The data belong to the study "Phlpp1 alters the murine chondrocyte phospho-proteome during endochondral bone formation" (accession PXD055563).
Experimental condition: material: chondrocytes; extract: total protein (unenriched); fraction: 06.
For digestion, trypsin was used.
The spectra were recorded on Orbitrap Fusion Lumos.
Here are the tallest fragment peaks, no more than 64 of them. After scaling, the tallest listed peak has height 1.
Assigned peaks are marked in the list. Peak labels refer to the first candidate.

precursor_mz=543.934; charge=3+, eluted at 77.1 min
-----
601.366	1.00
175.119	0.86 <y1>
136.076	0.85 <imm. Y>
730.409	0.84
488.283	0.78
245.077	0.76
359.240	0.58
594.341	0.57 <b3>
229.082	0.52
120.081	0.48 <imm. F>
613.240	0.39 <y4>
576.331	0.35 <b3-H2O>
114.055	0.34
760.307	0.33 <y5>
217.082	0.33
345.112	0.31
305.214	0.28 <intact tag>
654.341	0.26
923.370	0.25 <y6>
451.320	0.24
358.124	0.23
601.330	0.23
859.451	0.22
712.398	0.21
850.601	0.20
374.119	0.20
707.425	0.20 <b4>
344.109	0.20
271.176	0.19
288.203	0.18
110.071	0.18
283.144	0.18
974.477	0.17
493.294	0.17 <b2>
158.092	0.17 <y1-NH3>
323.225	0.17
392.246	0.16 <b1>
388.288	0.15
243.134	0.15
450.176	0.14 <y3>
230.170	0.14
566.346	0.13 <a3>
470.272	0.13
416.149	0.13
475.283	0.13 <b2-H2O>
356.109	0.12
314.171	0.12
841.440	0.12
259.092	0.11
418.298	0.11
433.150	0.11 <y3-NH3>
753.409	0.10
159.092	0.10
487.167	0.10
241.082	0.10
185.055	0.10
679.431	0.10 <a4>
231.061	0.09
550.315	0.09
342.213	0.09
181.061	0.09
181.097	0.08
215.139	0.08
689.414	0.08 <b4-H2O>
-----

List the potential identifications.
[TMTpro]-STTIYFYC[Carbamidomethyl]DR
Certainty: confident

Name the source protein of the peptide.
Cation-independent mannose-6-phosphate receptor (Igf2r, Q07113), residues 1319 to 1328.

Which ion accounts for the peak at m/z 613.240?
The ion y4 accounts for m/z 613.240: the last 4 residues (YCDR), charge 1+.

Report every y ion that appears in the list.
y1, y3, y4, y5 and y6.

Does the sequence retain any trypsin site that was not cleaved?
Count: 0.